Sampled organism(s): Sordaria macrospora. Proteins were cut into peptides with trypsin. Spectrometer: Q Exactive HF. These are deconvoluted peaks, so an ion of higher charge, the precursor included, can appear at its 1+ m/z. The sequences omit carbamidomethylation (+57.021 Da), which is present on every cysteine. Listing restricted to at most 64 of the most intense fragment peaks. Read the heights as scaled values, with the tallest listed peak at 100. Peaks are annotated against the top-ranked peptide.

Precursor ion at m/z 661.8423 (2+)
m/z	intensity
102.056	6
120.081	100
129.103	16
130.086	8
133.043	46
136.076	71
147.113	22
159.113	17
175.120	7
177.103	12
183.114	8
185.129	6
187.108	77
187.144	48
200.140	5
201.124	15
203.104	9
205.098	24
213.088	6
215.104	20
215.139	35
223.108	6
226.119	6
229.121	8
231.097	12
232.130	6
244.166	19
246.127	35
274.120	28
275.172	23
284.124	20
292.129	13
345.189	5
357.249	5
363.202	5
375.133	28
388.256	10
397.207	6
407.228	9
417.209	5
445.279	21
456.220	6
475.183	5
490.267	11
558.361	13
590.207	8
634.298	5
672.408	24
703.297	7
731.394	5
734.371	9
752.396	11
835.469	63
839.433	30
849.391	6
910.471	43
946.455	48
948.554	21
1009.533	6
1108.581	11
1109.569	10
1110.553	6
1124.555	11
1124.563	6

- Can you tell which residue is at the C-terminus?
  Lysine (K).

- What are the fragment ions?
  y1-H2O	129.103
y1-NH3	130.086
immonium C(cam)	133.043
immonium Y	136.076
y1	147.113
a2	187.108
y2-H2O	200.140
y2-NH3	201.124
b2	215.104
y3	275.172
b3	375.133
y4	388.256
y5	445.279
y6	558.361
y7	672.408
y8	835.469
y9	948.554
y10	1108.581

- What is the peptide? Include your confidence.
  DVCLYNLGIGAK (prob. 99%)

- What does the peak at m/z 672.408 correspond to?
  m/z 672.408 is identified as y7, representing the last 7 residues (NLGIGAK), charge 1+.

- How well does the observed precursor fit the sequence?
  The m/z should be 661.8423 in theory, so the error is 0.0 ppm.

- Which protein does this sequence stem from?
  Peroxisomal hydratase-dehydrogenase-epimerase (SMACR_09269, A0A8S8ZHD1), residues 634 to 645.